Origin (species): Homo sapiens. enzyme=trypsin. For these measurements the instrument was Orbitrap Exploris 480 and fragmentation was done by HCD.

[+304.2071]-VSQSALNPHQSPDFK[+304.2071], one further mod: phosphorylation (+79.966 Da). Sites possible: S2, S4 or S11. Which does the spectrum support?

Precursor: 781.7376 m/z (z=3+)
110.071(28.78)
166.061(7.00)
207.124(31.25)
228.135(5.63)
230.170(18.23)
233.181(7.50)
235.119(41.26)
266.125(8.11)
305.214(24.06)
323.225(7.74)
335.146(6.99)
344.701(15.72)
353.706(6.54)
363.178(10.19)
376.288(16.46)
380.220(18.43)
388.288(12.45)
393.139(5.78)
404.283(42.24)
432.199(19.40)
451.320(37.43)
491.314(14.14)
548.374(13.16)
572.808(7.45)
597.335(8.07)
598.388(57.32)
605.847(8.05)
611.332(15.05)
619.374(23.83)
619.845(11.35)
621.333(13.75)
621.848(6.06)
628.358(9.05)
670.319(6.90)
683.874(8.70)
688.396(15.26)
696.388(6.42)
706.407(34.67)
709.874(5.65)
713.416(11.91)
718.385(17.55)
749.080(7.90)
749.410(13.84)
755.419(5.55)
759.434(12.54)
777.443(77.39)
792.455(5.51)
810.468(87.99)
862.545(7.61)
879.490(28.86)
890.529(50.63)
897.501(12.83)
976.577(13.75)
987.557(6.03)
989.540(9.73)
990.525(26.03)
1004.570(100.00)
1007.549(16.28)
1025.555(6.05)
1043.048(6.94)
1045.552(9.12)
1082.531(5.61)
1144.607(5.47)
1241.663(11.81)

With the modification at S11, the peptide reads [+304.2071]-VSQSALNPHQS[+79.9663]PDFK[+304.2071]. Agreement with b5 at 777.443, b6 at 890.529 and b7 at 1004.570 is found for S11 but not for S4. Checked against b5 at 777.443, b6 at 890.529 and b7 at 1004.570: S11 fits, no fit for S2.

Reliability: 0.99
Explained peaks:
immonium H 110.07
internal PH-CO 207.12
internal LN 228.14
internal PH 235.12
internal HQ 266.13
intact tag 305.21
internal PHQ 363.18
a1 376.29
b1 404.28
y1 451.32
b2 491.31
y7-H3PO4^2 572.81
y2 598.39
b9-NH3^2 611.33
b3 619.37
b9^2 619.85
y8-H3PO4^2 621.33
y8^2 670.32
b10^2 683.87
b4-H2O 688.40
y3-NH3 696.39
b4 706.41
y3 713.42
b11-H3PO4^2 718.39
precursor-H3PO4^3 749.08
precursor-H3PO4^3 M+1 749.41
b5-H2O 759.43
b5 777.44
y4-H2O 792.46
y4 810.47
y5-H3PO4 879.49
b6 890.53
a7 976.58
b7 1004.57
y6-H3PO4 1007.55
y7-H3PO4 1144.61
y8-H3PO4 1241.66